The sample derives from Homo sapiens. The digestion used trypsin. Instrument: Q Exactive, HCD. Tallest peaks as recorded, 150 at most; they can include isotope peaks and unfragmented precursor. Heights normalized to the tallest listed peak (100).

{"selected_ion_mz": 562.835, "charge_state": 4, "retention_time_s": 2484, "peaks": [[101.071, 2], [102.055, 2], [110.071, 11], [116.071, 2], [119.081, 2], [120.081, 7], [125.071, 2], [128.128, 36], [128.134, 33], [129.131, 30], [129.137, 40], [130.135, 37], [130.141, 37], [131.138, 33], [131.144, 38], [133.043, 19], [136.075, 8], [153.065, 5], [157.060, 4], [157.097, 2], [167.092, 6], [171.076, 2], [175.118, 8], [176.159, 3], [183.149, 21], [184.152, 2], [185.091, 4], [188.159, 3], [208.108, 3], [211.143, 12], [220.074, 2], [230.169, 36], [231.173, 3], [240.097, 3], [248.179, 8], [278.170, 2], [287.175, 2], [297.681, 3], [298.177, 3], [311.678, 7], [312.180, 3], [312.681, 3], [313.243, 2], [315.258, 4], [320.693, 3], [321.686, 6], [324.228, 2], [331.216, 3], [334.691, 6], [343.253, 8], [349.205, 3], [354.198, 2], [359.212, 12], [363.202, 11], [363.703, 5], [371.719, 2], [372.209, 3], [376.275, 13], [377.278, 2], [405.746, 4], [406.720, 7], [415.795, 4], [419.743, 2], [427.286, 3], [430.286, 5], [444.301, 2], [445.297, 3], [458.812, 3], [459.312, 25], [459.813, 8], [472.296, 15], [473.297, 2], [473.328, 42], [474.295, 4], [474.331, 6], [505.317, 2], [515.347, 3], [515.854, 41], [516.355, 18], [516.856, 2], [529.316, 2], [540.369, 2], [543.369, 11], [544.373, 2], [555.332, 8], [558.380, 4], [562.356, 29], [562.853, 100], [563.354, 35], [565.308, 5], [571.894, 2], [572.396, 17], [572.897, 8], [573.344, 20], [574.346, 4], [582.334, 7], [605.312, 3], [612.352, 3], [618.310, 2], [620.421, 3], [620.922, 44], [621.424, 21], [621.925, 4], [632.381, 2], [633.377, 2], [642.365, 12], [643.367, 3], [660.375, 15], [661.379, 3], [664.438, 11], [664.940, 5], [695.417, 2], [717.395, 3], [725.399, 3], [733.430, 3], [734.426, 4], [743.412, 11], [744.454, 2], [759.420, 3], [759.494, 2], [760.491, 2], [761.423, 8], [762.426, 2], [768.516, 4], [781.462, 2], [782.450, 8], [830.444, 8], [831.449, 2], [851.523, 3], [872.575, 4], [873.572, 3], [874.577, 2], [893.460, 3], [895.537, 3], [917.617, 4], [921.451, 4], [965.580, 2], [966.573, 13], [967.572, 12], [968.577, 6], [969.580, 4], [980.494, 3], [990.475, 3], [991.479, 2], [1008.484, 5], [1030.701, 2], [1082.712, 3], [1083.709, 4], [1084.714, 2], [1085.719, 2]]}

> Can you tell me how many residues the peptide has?
Peptide length = 14 residues.

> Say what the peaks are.
y1+ = 376.275 | y2+ = 473.328 | y3++ = 415.795 | y4+ = 917.617 | y4++ = 459.312 | y5+ = 1030.701 | y5++ = 515.854 | y6++ = 572.396 | y7++ = 620.922 | y8++ = 664.438 | y9++ = 744.454 | b1+ = 359.212 | b2+ = 472.296 | b3+ = 573.344 | b4+ = 660.375 | b5+ = 761.423 | b6+ = 921.451 | b7+ = 1008.484 | b3-H2O+ = 555.332 | b4-H2O+ = 642.365 | b5-H2O+ = 743.412 | b7-H2O+ = 990.475 | a1+ = 331.216 | a2+ = 444.301 | a4+ = 632.381 | a5+ = 733.430 | a6+ = 893.460 | a7+ = 980.494 | int SP-CO = 157.097 | int PI-CO = 183.149 | int SP = 185.091 | int PI = 211.143 | int SPI = 298.177 | int PII = 324.228 | int SK(tmt)-H2O = 427.286 | int SK(tmt) = 445.297 | int ISK(tmt)-H2O = 540.369 | int ISK(tmt) = 558.380 | int PIISK(tmt) = 768.516 | E immonium = 102.055 | C(cam) immonium = 133.043 | intact tag = 230.169 | reporter ion = 128.128 | reporter ion = 128.134 | reporter ion = 129.131 | reporter ion = 129.137 | reporter ion = 130.135 | reporter ion = 130.141 | reporter ion = 131.138 | reporter ion = 131.144 | int PI-CO isotope = 184.152 | intact tag isotope = 231.173 | y1+ isotope = 377.278 | y4++ isotope = 459.813 | b2+ isotope = 473.297 | y2+ isotope = 474.331 | y5++ isotope = 516.355 | y5++ 2nd isotope = 516.856 | y6++ isotope = 572.897 | b3+ isotope = 574.346 | y7++ isotope = 621.424 | y7++ 2nd isotope = 621.925 | b4-H2O+ isotope = 643.367 | b4+ isotope = 661.379 | y8++ isotope = 664.940 | b5+ isotope = 762.426 | b7-H2O+ isotope = 991.479

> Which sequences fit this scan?
(tmt)-ELTSTC(cam)SPIISK(tmt)PK(tmt), 0.99

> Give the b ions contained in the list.
b1, b2, b3, b4, b5, b6 and b7.

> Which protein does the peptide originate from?
Heat shock 70 kDa protein 4 (HSPA4, P34932), residues 774 to 787.